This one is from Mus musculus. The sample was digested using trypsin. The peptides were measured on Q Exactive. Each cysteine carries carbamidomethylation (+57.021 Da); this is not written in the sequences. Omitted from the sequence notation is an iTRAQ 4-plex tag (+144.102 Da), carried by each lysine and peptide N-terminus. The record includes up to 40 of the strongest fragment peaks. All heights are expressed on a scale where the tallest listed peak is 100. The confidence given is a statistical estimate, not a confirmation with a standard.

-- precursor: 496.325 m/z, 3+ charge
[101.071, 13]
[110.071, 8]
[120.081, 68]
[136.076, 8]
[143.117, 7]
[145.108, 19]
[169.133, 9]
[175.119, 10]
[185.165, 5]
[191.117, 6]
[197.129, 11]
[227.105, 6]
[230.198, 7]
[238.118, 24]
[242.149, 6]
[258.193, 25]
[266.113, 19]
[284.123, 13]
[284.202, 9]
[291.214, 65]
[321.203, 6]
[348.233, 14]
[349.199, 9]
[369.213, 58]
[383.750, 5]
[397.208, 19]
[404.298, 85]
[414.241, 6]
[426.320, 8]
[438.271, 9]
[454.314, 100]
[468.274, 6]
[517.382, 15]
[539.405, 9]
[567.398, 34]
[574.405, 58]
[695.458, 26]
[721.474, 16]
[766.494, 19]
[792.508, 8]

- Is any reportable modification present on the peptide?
  Modifications to report: none.

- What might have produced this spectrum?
  IPVIQAFGILK (prob. 99%)

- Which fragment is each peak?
  y1 (291.214); y2 (404.298); y3 (517.382); y4 (574.405); y5 (721.474); y6 (792.508); b1 (258.193); b3 (454.314); b4 (567.398); b5 (695.458); b6 (766.494); a1 (230.198); a3 (426.320); a4 (539.405); int PV-CO (169.133); int PV (197.129); int IQ (242.149); int PVIQ (438.271); imm Q (101.071); imm F (120.081); tag ion (145.108)